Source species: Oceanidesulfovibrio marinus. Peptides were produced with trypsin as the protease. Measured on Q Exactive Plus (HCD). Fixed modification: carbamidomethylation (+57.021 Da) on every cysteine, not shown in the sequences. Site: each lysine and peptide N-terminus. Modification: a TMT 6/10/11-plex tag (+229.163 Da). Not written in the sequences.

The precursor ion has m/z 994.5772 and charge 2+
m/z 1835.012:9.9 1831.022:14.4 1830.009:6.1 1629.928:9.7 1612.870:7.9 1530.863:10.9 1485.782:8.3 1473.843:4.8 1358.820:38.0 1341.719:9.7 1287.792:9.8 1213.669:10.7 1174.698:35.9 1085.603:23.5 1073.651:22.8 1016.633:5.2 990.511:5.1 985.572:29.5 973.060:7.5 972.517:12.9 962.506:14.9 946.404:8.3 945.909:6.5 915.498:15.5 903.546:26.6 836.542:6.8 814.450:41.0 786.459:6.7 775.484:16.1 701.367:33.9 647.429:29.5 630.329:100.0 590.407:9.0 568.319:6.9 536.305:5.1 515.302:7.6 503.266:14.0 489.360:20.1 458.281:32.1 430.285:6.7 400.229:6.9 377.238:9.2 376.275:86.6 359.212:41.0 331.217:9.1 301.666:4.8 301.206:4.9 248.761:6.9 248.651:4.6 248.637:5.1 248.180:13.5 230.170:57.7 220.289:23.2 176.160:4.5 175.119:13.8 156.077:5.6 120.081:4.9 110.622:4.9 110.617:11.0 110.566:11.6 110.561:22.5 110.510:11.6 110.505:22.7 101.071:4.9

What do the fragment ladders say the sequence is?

The precursor at m/z 994.5772 with charge 2+ has a neutral mass of 1987.140 Da.

y ladder as read from the C-terminus, with water plus a proton (19.018) as the base:
y1 376.275: +357.257 = K(+229.16)
y2 489.360: +113.085 = L/I
y3 590.407: +101.047 = T
y4 647.429: +57.022 = G
y5 775.484: +128.055 = Q
y6 903.546: +128.062 = Q
y7 1016.633: +113.087 = L/I
y8 1073.651: +57.018 = G
y9 1174.698: +101.047 = T
y10 1287.792: +113.094 = L/I
y11 1358.820: +71.028 = A
y12 1473.843: +115.023 = D
y13 1530.863: +57.020 = G
y14 1629.928: +99.065 = V
Between the last y ion and the whole peptide (MH+): 358.22 = E with the terminal +229.16

The b ions, taken from the N-terminus, build up from a proton (1.007):
b1 359.212: +358.205 = E with the terminal +229.16
b2 458.281: +99.069 = V
b3 515.302: +57.021 = G
b4 630.329: +115.027 = D
b5 701.367: +71.038 = A
b6 814.450: +113.083 = L/I
b7 915.498: +101.048 = T
b8 972.517: +57.019 = G
b9 1085.603: +113.086 = L/I
b10 1213.669: +128.066 = Q
b11 1341.719: +128.050 = Q
b(n) 1612.870: +271.151 = residues left unassigned
Remaining mass between the last b ion and MH+ - H2O: 357.27 = K(+229.16)

We match the spectrum to EVGDAITGIQQGTIK, calculated mass 1987.136 Da. Caveat: nothing in these steps tells L from I.

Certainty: very strong, 99%
Assignments: 101.071 (Q immonium), 230.170 (tag ion), 331.217 (a1), 359.212 (b1), 376.275 (y1), 430.285 (a2), 458.281 (b2), 489.360 (y2), 515.302 (b3), 590.407 (y3), 630.329 (b4), 647.429 (y4), 701.367 (b5), 775.484 (y5), 786.459 (a6), 814.450 (b6), 903.546 (y6), 915.498 (b7), 972.517 (b8), 985.572 (parent-H2O²⁺), 1016.633 (y7), 1073.651 (y8), 1085.603 (b9), 1174.698 (y9), 1213.669 (b10), 1287.792 (y10), 1341.719 (b11), 1358.820 (y11), 1473.843 (y12), 1530.863 (y13), 1612.870 (b14), 1629.928 (y14)